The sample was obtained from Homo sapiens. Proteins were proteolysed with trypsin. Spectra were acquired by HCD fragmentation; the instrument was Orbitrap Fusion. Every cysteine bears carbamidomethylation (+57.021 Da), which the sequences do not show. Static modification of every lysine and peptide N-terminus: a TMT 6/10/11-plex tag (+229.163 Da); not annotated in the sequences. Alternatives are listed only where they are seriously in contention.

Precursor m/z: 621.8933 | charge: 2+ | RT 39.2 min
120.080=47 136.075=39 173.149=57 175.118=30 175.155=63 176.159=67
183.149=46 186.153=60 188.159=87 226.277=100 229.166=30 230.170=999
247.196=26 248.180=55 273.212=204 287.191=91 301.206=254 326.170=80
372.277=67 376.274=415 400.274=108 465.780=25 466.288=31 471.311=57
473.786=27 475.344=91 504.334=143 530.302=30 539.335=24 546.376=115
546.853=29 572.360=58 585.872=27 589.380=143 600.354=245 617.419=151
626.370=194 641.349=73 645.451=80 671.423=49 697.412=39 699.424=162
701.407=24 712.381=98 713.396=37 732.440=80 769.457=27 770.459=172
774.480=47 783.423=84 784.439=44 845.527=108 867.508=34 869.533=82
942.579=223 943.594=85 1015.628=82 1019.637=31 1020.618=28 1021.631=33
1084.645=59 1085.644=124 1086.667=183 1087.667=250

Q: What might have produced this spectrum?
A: APLDIQK [firm, 99%]

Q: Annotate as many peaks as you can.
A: 230.170 is intact tag; 273.212 is a1; 301.206 is b1; 326.170 is PLD internal; 376.274 is y1; 504.334 is y2; 617.419 is y3; 626.370 is b4; 732.440 is y4; 845.527 is y5; 867.508 is b6; 942.579 is y6

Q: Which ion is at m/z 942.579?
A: It is y6 at m/z 942.579: the last 6 residues (PLDIQK), charge 1+.